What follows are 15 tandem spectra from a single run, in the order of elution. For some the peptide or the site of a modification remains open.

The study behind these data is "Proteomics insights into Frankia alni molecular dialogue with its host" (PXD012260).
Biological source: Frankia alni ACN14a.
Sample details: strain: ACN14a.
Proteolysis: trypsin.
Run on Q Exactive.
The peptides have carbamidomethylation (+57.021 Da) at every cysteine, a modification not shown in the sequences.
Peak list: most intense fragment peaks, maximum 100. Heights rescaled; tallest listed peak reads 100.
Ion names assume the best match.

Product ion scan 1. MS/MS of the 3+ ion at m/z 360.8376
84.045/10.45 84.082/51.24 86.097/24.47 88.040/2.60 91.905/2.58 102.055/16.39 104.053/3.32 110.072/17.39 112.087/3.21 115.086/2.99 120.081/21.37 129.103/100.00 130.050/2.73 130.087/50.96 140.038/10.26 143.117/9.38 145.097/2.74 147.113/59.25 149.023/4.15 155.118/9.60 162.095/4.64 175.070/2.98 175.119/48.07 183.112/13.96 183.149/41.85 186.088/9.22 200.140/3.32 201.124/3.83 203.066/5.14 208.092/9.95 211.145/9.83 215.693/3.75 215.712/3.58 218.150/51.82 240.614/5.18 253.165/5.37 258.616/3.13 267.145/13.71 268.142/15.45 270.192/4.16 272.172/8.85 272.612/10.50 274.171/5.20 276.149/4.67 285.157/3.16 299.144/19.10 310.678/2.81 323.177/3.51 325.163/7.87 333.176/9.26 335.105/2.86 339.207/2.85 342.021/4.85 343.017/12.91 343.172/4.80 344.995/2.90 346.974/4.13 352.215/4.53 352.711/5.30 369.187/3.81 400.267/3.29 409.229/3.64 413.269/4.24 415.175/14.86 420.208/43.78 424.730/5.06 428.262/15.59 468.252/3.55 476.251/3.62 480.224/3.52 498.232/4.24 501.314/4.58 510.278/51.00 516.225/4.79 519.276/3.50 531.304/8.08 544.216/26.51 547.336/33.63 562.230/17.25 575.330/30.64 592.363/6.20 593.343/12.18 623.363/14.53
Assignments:
147.11: y1 +K
218.15: y2 +A
333.18: y3 +D
420.21: y4 +S
519.28: y5 +V
562.23: b4
129.10: y1-H2O
130.09: y1-NH3
200.14: y2-H2O
201.12: y2-NH3
268.14: b2-H2O
369.19: b3-CH4SO
415.18: b3-H2O
208.09: b3-H2O++
498.23: b4-CH4SO
544.22: b4-H2O
272.61: b4-H2O++
102.06: a1
84.05: imm. E-H2O
84.08: imm. K-NH3
88.04: imm. D
104.05: imm. M
112.09: imm. R-NH3
Proposed peptides:
1. ERM[+15.9949]EVSDAK | 0.99
Molecular formula: C42H73N13O18S | Monoisotopic mass: 1079.4917 Da | Explained intensity: 47% | Organism: Frankia alni | Order taken from the database: E1-E4

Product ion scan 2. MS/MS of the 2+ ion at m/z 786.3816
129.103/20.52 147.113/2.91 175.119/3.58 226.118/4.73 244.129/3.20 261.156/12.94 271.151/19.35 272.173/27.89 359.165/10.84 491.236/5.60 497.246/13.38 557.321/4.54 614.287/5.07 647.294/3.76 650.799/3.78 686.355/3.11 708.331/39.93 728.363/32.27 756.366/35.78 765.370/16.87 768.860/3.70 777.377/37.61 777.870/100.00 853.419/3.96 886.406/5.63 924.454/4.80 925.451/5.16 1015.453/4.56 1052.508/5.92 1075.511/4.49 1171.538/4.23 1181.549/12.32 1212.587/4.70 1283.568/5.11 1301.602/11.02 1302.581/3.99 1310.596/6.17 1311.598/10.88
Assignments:
175.12: y1 +R
272.17: y2 +P
557.32: y4 +RE
686.36: y5 +E
1075.51: y8 +PYE
1301.60: y10 +PE
271.15: b3 +GGR
497.25: b5 +PE
886.41: b8 +PYE
1015.45: b9 +E
1171.54: b10 +R
650.80: b11++ +E
1283.57: b11-NH3
777.38: precursor-H2O++
777.87: precursor-NH3++
Proposed peptides:
1. GGRPEPYEEREPR | 0.99
Molecular formula: C66H102N22O23 | Monoisotopic mass: 1570.7488 Da | Explained intensity: 49% | Organism: Frankia alni | Order taken from the database: G1-R3, P4-E5, P6-E8
Further peaks fit a co-eluting peptide: DSRPASPAAAGAEENK (2+, m/z 785.88): y1 147.11, y2 261.16, b3 359.17, b6 614.29, y6 647.29, b9 853.42, b10 924.45, b12 1052.51, b13 1181.55, y13 1212.59, b14 1310.60

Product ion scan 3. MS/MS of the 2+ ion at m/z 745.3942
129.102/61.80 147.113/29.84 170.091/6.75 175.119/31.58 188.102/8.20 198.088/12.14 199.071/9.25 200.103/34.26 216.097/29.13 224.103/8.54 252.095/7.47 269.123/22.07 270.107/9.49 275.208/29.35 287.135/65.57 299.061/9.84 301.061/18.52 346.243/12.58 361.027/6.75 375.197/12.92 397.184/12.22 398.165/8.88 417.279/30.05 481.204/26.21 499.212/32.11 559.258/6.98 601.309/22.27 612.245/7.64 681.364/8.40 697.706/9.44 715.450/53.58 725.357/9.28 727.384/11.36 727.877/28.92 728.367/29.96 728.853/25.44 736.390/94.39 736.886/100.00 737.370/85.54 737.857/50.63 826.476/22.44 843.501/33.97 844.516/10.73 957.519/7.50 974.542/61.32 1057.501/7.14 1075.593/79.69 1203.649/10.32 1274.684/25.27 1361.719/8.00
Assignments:
147.11: y1 +K
275.21: y2 +K
346.24: y3 +A
417.28: y4 +A
715.45: y7 +GQL
843.50: y8 +Q
974.54: y9 +M
1075.59: y10 +T
1203.65: y11 +Q
1274.68: y12 +A
1361.72: y13 +S
681.36: y13++
216.10: b2 +QS
287.14: b3 +A
129.10: y1-H2O
826.48: y8-NH3
957.52: y9-NH3
198.09: b2-H2O
199.07: b2-NH3
269.12: b3-H2O
270.11: b3-NH3
397.18: b4-H2O
398.17: b4-NH3
499.21: b5-NH3
188.10: a2
736.39: precursor-H2O++
736.89: precursor-NH3++
200.10: internal AQ
Proposed peptides:
1. QSAQTMQGQLAAKK | 0.99
Molecular formula: C61H108N20O21S | Monoisotopic mass: 1488.7719 Da | Explained intensity: 68% | Organism: Frankia alni | Order taken from the database: G8-L10

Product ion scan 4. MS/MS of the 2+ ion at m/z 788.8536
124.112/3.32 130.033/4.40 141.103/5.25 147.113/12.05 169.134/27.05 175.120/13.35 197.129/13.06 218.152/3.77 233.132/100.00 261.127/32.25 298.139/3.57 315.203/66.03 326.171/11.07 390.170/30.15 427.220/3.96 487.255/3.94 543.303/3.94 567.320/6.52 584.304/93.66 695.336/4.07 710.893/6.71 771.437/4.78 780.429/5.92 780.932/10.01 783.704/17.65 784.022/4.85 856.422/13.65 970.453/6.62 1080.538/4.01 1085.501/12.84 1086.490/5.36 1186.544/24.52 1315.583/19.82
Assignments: no assignments
Proposed peptides: no peptide assigned
Part of the spectrum fits: M[+15.9949]IETDNGSQPGDPAK (2+, m/z 788.35): y1 147.11, y2 218.15, b2 261.13, y3 315.20, b3 390.17, y6 584.30, y9 856.42, y10 970.45, y13 1315.58

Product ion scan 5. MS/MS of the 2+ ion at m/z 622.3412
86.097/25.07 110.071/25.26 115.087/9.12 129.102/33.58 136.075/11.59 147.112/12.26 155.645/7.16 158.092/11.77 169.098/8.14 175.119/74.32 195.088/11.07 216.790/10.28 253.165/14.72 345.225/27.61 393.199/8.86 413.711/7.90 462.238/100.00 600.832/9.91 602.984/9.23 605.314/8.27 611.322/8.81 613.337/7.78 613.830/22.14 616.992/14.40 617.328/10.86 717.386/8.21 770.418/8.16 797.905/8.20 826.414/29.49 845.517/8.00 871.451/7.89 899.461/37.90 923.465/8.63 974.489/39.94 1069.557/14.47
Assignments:
175.12: y1 +R
345.23: y3 +VA
717.39: y7
974.49: y10 +AGE
770.42: b8
899.46: b9 +E
1069.56: b11 +VA
158.09: y1-NH3
253.17: b2-NH3
611.32: b6-NH3
613.34: precursor-H2O++
613.83: precursor-NH3++
86.10: imm. L/I
Proposed peptides:
1. LRAGETAAEVAR | 0.90
Molecular formula: C51H90N18O18 | Monoisotopic mass: 1242.6680 Da | Explained intensity: 46% | Organism: Frankia alni | Order taken from the database: L1-R2, A3-E5, T6-A8, V10-A11

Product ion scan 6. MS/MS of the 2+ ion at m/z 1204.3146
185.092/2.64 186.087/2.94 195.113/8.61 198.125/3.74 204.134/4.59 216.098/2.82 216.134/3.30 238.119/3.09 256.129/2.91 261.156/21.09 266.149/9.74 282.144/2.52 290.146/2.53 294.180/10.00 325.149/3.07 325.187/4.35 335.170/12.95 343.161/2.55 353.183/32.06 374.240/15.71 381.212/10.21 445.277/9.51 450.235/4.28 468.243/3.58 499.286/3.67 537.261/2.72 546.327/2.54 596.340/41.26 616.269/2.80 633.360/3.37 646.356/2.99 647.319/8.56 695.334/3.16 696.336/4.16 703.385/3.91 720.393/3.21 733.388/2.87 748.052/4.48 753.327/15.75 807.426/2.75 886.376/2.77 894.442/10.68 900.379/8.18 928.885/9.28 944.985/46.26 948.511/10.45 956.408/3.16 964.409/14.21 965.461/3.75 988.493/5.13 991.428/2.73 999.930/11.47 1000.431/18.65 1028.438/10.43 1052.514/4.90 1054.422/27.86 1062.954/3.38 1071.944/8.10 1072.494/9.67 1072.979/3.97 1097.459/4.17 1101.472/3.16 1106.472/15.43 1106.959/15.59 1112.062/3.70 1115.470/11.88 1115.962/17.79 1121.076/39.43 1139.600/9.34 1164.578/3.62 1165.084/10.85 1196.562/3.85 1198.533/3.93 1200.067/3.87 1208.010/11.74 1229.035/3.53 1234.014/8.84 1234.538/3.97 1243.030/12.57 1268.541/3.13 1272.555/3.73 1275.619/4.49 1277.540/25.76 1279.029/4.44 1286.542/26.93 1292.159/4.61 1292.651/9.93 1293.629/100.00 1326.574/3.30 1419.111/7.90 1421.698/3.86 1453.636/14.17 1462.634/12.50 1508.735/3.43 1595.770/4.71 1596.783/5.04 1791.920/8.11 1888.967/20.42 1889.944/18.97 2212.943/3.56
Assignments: no assignments
Proposed peptides: no confident match

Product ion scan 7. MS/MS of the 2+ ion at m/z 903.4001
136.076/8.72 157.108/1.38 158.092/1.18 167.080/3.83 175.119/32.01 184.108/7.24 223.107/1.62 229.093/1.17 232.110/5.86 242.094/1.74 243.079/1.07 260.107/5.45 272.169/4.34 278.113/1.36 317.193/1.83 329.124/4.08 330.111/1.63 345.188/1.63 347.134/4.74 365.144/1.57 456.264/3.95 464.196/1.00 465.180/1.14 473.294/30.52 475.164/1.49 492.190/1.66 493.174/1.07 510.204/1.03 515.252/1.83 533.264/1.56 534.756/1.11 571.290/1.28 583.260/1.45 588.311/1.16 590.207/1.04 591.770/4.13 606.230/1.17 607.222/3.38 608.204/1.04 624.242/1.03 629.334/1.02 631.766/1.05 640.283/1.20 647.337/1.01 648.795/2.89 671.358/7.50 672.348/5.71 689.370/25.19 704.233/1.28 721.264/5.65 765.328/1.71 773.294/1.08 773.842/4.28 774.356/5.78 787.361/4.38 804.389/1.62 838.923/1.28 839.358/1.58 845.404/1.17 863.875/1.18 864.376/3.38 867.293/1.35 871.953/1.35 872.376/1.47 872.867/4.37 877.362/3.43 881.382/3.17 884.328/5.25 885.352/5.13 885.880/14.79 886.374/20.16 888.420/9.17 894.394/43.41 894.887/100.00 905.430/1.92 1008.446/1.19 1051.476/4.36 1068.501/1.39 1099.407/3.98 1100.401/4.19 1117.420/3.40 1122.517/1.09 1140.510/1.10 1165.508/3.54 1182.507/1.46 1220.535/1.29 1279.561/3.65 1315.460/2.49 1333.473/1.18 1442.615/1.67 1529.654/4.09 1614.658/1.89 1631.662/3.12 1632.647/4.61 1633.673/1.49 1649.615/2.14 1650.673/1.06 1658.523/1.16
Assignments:
175.12: y1 +R
473.29: y4 +AAR
588.31: y5 +D
689.37: y6 +T
804.39: y7 +D
905.43: y8 +T
1068.50: y9 +Y
534.76: y9++
591.77: y10++ +N
648.80: y11++ +N
773.84: y13++ +SY
839.36: y14++ +M
260.11: b2 +QM
347.13: b3 +S
510.20: b4 +Y
624.24: b5 +N
1117.42: b9
1333.47: b11 +TD
1631.66: b14 +AAR
157.11: y1-H2O
158.09: y1-NH3
456.26: y4-NH3
571.29: y5-NH3
671.36: y6-H2O
672.35: y6-NH3
787.36: y7-NH3
888.42: y8-NH3
1051.48: y9-NH3
1165.51: y10-NH3
583.26: y10-NH3++
1279.56: y11-NH3
640.28: y11-NH3++
1442.62: y12-NH3
1529.65: y13-NH3
765.33: y13-NH3++
242.09: b2-H2O
243.08: b2-NH3
329.12: b3-H2O
330.11: b3-NH3
492.19: b4-H2O
493.17: b4-NH3
606.23: b5-H2O
607.22: b5-NH3
721.26: b6-NH3
884.33: b7-NH3
1099.41: b9-H2O
1100.40: b9-NH3
1315.46: b11-H2O
1614.66: b14-NH3
232.11: a2
894.39: precursor-H2O++
894.89: precursor-NH3++
229.09: internal NN
278.11: internal YN
365.14: internal SYN
136.08: imm. Y
Proposed peptides:
1. QMSYNNYTDTDAARR | 0.99
Molecular formula: C73H112N24O28S | Monoisotopic mass: 1804.7799 Da | Explained intensity: 76% | Organism: Frankia alni | Order taken from the database: A12-R14

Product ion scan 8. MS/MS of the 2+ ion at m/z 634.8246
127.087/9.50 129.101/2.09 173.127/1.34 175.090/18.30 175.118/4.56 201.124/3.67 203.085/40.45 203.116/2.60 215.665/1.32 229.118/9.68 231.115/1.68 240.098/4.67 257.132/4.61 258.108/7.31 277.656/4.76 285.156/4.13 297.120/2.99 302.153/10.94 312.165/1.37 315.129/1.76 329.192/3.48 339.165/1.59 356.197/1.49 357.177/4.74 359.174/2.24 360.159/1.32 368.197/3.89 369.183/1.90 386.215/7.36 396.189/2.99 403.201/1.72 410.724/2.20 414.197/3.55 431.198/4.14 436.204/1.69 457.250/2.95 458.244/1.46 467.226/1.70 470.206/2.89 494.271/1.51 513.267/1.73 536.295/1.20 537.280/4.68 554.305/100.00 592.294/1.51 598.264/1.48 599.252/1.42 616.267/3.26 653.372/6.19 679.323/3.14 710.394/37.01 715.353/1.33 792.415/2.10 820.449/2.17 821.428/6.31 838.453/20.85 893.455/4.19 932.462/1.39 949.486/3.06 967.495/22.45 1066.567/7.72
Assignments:
175.12: y1 +R
329.19: y3 +PG
386.22: y4 +G
457.25: y5 +A
554.31: y6 +P
277.66: y6++
653.37: y7 +V
710.39: y8 +G
838.45: y9 +Q
967.50: y10 +E
1066.57: y11 +V
203.09: b2 +AM
302.15: b3 +V
431.20: b4 +E
312.17: y3-NH3
537.28: y6-NH3
821.43: y9-NH3
949.49: y10-H2O
598.26: b6-H2O
599.25: b6-NH3
175.09: a2
403.20: a4
201.12: internal VE-CO
229.12: internal VE
231.12: internal MV
240.10: internal EQ-H2O
258.11: internal EQ
285.16: internal QGV
297.12: internal EQG-H2O
315.13: internal EQG
339.17: internal VEQ-H2O
357.18: internal VEQ
360.16: internal MVE
414.20: internal VEQG
Proposed peptides:
1. AMVEQGVPAGPGR | 0.99
Molecular formula: C53H89N17O17S | Monoisotopic mass: 1267.6343 Da | Explained intensity: 84% | Organism: Frankia alni | Order taken from the database: A1-M2, P11-G12

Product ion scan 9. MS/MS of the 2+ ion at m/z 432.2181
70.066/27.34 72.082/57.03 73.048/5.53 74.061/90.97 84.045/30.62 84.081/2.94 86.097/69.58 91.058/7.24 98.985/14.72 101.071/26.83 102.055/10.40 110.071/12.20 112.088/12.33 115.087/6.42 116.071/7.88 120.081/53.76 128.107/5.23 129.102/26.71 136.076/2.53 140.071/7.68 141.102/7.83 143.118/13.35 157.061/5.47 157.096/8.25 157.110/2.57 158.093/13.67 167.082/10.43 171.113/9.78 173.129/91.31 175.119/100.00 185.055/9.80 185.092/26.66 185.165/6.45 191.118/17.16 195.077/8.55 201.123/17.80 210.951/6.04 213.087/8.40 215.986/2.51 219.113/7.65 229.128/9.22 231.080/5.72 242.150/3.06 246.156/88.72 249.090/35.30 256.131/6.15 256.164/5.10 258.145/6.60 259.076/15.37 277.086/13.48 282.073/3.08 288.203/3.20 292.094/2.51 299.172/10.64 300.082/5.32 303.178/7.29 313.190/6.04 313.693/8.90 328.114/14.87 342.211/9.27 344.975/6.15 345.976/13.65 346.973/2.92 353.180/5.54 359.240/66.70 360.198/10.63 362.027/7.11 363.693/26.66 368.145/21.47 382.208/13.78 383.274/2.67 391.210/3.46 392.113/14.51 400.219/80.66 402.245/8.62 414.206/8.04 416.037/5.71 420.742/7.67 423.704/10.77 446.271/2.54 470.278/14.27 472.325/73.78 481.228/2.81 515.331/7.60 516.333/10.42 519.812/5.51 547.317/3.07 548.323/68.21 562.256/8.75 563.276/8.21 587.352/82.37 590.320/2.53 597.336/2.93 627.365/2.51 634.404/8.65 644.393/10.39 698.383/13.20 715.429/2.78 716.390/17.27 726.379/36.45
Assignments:
175.12: y1 +R
246.16: y2 +A
359.24: y3 +L
472.33: y4 +L
587.35: y5 +D
716.39: y6 +E
277.09: b2 +M[+15.9949]E
392.11: b3 +D
157.11: y1-H2O
158.09: y1-NH3
229.13: y2-NH3
342.21: y3-NH3
698.38: y6-H2O
213.09: b2-CH4SO
259.08: b2-H2O
328.11: b3-CH4SO
249.09: a2
400.22: precursor-CH4SO++
423.70: precursor-NH3++
84.05: imm. E-H2O
86.10: imm. L/I
102.06: imm. E
112.09: imm. R-NH3
Proposed peptides:
1. M[+15.9949]EDLLAR | 0.65
2. M[+15.9949]DELLAR | 0.10
The peaks leave doubt about the order of one residue pair.

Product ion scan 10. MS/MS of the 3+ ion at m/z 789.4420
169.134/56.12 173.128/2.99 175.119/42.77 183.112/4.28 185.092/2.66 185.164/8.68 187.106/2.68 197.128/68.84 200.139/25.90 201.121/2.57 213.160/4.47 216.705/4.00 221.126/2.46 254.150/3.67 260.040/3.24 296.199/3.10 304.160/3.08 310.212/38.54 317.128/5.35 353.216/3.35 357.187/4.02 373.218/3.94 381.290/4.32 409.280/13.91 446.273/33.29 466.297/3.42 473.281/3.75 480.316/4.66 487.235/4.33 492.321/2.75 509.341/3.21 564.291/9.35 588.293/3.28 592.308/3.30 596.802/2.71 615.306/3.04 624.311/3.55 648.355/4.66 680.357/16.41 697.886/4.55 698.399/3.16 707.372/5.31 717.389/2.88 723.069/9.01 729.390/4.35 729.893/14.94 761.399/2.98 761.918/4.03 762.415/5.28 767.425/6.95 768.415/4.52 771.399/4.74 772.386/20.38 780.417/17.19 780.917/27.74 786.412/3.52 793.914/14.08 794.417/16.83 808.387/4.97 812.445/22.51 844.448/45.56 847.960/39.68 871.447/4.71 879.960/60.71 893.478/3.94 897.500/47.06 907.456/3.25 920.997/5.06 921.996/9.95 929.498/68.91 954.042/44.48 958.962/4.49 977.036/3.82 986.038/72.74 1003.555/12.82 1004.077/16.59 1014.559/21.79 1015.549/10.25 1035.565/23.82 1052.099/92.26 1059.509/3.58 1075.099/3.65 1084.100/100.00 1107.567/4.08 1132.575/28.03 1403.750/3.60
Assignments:
175.12: y1 +R
373.22: y3 +PT
680.36: y12++
729.89: y13++ +V
793.91: y14++ +Q
844.45: y15++ +T
879.96: y16++ +A
929.50: y17++ +V
986.04: y18++ +I
1035.57: y19++ +V
1084.10: y20++ +P
723.07: y20+++
200.14: b2 +AK
509.34: b5 +PVI
767.43: y7-NH3
615.31: y11-NH3++
648.36: y12-CH4SO++
697.89: y13-CH4SO++
761.92: y14-CH4SO++
812.45: y15-CH4SO++
847.96: y16-CH4SO++
871.45: y16-NH3++
897.50: y17-CH4SO++
954.04: y18-CH4SO++
977.04: y18-H2O++
1052.10: y20-CH4SO++
1075.10: y20-H2O++
183.11: b2-NH3
492.32: b5-NH3
296.20: b6-NH3++
446.27: b9-NH3++
169.13: internal PV-CO
185.16: internal VI-CO
187.11: internal VS
197.13: internal PV
213.16: internal VI
310.21: internal PVI
409.28: internal PVIV
480.32: internal PVIVA
762.42: y14-CH4SO++ 13C
794.42: y14++ 13C
Proposed peptides:
1. AKPVIVATQVLESM[+15.9949]VSAPRPTR | 0.99
Molecular formula: C103H180N30O31S | Monoisotopic mass: 2365.3152 Da | Explained intensity: 77% | Organism: Frankia alni | Order taken from the database: A1-K2, L11-R19, P20-T21

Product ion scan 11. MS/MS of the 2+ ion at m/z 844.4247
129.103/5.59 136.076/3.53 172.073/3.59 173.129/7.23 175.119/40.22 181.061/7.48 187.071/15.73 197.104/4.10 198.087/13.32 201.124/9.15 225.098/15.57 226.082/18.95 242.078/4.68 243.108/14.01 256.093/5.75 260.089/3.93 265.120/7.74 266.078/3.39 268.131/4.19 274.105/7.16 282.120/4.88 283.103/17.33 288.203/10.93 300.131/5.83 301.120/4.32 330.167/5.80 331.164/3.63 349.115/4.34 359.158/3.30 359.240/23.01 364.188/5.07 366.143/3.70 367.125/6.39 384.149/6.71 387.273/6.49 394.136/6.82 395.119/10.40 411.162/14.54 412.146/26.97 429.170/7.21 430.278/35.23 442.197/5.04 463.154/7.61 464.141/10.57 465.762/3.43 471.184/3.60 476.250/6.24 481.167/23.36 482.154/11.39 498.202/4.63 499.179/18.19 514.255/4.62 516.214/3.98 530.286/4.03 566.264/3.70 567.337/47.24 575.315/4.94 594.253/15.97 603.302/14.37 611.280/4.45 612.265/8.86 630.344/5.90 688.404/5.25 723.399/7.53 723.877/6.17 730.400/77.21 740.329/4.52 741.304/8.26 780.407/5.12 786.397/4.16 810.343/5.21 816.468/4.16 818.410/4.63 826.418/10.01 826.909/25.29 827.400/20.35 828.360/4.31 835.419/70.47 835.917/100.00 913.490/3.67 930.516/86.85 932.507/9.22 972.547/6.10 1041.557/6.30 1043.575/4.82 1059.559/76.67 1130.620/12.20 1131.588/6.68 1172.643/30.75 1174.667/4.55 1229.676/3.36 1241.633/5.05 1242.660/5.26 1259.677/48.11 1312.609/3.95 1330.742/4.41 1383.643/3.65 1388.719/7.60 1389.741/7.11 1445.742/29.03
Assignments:
175.12: y1 +R
288.20: y2 +I
359.24: y3 +A
430.28: y4 +A
567.34: y5 +H
730.40: y6 +Y
930.52: y8 +SI
465.76: y8++
1059.56: y9 +E
530.29: y9++
1172.64: y10 +L
1259.68: y11 +S
630.34: y11++
1388.72: y12 +E
1445.74: y13 +G
243.11: b2 +QN
300.13: b3 +G
429.17: b4 +E
913.49: y8-NH3
1041.56: y9-H2O
1242.66: y11-NH3
225.10: b2-H2O
226.08: b2-NH3
282.12: b3-H2O
283.10: b3-NH3
411.16: b4-H2O
412.15: b4-NH3
499.18: b5-NH3
611.28: b6-H2O
612.27: b6-NH3
740.33: b7-H2O
741.30: b7-NH3
835.42: precursor-H2O++
835.92: precursor-NH3++
172.07: internal NG
173.13: internal SL-CO
187.07: internal GE
201.12: internal SL
256.09: internal GES-H2O
274.11: internal GES
330.17: internal ESL
364.19: internal SIY
136.08: imm. Y
Proposed peptides:
1. QNGESLESIYHAAIR | 0.99
Molecular formula: C72H114N22O25 | Monoisotopic mass: 1686.8325 Da | Explained intensity: 70% | Organism: Frankia alni | Order taken from the database: Q1-N2, S8-I9
Further peaks fit a co-eluting peptide: DSGVTVSAGQVLVTNGGK (2+, m/z 844.95): b3 260.09, b4 359.16, y5 476.25, y6 575.32, y7 688.40, y10 972.55, y12 1130.62, y14 1330.74

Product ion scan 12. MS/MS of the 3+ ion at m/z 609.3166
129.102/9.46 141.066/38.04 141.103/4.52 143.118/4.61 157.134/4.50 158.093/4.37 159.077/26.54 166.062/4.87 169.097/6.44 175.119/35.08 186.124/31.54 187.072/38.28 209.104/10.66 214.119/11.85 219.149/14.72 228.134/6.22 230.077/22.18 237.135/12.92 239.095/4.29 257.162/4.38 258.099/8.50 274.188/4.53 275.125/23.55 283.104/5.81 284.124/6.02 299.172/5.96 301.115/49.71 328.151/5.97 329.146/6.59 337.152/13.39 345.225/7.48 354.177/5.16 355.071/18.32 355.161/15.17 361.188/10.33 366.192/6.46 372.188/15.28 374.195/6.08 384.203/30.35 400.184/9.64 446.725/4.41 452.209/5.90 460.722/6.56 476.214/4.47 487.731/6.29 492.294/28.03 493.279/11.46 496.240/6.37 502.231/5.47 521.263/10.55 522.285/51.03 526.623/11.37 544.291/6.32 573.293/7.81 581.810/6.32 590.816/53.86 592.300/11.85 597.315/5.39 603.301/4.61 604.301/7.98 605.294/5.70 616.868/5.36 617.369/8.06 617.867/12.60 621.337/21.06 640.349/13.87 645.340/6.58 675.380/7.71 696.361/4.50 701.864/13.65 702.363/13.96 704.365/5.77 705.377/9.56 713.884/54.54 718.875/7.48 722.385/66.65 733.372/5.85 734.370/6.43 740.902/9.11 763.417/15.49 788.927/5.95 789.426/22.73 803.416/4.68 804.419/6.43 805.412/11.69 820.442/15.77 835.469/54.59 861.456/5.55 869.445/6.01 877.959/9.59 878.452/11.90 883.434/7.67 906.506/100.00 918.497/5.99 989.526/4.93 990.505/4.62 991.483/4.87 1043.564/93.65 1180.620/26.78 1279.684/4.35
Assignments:
175.12: y1 +R
274.19: y2 +V
345.23: y3 +A
492.29: y4 +F
621.34: y5 +E
722.39: y6 +T
835.47: y7 +I
906.51: y8 +A
1043.56: y9 +H
522.29: y9++
1180.62: y10 +H
590.82: y10++
1279.68: y11 +V
640.35: y11++
713.88: y12++ +F
763.42: y13++ +V
820.44: y14++ +N
877.96: y15++ +D
187.07: b2 +AD
301.12: b3 +N
400.18: b4 +V
460.72: b8++
991.48: b9 +A
496.24: b9++
158.09: y1-NH3
257.16: y2-NH3
581.81: y10-H2O++
705.38: y12-NH3++
869.45: y15-NH3++
283.10: b3-H2O
452.21: b8-NH3++
487.73: b9-NH3++
159.08: a2
372.19: a4
186.12: internal NV-CO
209.10: internal HA
214.12: internal NV
230.08: internal DN
237.14: internal VH
275.13: internal HH
329.15: internal DNV
361.19: internal NVF
374.20: internal VHH
384.20: internal FVH
476.21: internal DNVF
521.26: internal FVHH
Proposed peptides:
1. ADNVFVHHAITEFAVR | 0.99
Molecular formula: C83H124N24O23 | Monoisotopic mass: 1824.9271 Da | Explained intensity: 69% | Organism: Frankia alni | Order taken from the database: none

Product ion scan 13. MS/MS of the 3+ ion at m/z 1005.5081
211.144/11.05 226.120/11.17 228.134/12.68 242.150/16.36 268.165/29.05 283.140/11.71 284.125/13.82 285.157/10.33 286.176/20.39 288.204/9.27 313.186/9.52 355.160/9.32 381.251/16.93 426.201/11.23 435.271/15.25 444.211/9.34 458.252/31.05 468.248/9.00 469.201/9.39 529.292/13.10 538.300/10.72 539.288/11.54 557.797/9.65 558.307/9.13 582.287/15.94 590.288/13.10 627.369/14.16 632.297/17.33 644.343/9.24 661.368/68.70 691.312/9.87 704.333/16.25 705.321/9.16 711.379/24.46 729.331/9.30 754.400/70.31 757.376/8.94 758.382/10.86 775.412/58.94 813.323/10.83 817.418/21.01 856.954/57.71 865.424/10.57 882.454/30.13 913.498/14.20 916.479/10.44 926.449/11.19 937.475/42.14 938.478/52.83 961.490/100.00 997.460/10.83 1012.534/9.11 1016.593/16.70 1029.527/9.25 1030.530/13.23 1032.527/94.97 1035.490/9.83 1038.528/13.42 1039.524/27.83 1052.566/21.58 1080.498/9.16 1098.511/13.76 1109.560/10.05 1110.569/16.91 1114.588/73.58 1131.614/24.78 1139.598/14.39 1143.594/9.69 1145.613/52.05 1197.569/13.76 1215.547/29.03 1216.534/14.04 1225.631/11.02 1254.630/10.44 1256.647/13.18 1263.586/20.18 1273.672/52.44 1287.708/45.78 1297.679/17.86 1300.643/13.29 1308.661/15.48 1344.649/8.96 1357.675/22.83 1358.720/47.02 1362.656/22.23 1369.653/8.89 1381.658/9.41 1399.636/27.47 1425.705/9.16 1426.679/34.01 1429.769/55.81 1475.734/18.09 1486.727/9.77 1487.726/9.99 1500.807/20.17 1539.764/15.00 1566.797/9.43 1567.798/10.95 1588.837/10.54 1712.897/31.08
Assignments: no assignments
Proposed peptides: unassigned
Part of the spectrum fits: AVGIDLGTTNSVVSVLEGGEPTVIANAEGSR (3+, m/z 1004.86): b3 228.13, y7 704.33, y8 817.42, y9 916.48, b11 1029.53, y11 1114.59, y13 1300.64, y14 1357.68, b18 1712.90

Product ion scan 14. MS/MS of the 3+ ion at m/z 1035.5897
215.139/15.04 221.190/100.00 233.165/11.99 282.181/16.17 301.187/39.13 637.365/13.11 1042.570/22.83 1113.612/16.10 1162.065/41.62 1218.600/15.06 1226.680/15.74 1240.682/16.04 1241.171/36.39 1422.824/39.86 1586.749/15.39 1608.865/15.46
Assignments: no assignments
Proposed peptides: unknown

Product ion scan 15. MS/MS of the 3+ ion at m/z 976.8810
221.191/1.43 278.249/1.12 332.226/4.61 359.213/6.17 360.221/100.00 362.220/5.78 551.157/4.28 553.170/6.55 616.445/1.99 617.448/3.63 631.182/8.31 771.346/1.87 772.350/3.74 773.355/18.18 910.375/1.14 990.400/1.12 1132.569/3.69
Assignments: no assignments
Proposed peptides: no peptide assigned